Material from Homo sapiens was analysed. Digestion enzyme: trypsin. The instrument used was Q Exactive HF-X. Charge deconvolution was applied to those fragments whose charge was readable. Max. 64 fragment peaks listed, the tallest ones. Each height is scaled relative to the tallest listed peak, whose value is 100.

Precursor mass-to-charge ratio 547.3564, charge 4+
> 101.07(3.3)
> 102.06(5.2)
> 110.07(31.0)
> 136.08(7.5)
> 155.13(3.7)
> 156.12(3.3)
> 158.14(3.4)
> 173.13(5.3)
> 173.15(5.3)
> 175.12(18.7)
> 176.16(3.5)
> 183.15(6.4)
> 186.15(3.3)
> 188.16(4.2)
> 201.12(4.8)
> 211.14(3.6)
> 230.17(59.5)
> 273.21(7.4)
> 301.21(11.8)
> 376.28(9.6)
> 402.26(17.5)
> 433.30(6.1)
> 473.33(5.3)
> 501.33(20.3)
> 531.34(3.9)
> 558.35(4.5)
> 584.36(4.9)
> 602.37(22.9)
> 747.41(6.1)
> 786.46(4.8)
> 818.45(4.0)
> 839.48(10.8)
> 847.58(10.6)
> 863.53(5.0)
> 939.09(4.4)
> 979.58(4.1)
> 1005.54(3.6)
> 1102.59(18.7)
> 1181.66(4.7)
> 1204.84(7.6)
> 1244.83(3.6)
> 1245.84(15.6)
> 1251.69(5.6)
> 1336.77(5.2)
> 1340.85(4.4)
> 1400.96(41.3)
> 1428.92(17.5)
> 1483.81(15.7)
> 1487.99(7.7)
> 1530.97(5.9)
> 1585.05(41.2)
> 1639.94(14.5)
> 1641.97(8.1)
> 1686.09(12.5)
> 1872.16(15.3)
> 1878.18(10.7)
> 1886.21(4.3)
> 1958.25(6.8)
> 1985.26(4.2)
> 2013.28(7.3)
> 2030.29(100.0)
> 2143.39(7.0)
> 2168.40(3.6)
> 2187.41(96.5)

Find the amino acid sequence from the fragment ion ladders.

The precursor, m/z 547.3564 with charge state 4+, has neutral mass 2185.396 Da.

From a start of water plus a proton (19.018), the y ions read from the C-terminal end:
y1 376.28: +357.26 = K(+229.16)
y2 433.30: +57.02 = G
y4 847.58: +414.28 = a gap consistent with G + K(+229.16)
y5 1204.84: +357.26 = K(+229.16)
y7 1400.96: +196.12 = a gap consistent with P + V
y8 1487.99: +87.03 = S
y9 1585.05: +97.06 = P
y10 1686.09: +101.04 = T
y12 1886.21: +200.12 = a gap consistent with L/I + S, or T + V
Step from the last y ion to MH+: 300.19 = A with the terminal +229.16

b series, reading in from the N-terminus, initial value a proton (1.007):
b1 301.21: +300.20 = A with the terminal +229.16
b2 402.26: +101.05 = T
b3 501.33: +99.07 = V
b4 602.37: +101.04 = T
b6 786.46: +184.09 = a gap consistent with P + S

That gives (+229.16)-ATVTPS[gap 196.12]K(+229.16)[gap 414.28]GK(+229.16); these steps do not settle the rest.

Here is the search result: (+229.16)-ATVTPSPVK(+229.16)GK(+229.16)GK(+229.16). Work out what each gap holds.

- PV: calculated 196.121, observed 196.12
- GK(+229.16): calculated 414.279, observed 414.28
The peptide's calculated mass is 2185.397 Da.

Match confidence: very high, 99%
Interpreted peaks: 376.28 y1 | 433.30 y2 | 847.58 y4 | 1204.84 y5 | 1400.96 y7 | 1487.99 y8 | 1585.05 y9 | 1686.09 y10 | 1886.21 y12 | 301.21 b1 | 402.26 b2 | 501.33 b3 | 602.37 b4 | 786.46 b6 | 584.36 b4-H2O | 273.21 a1 | 473.33 a3 | 230.17 intact tag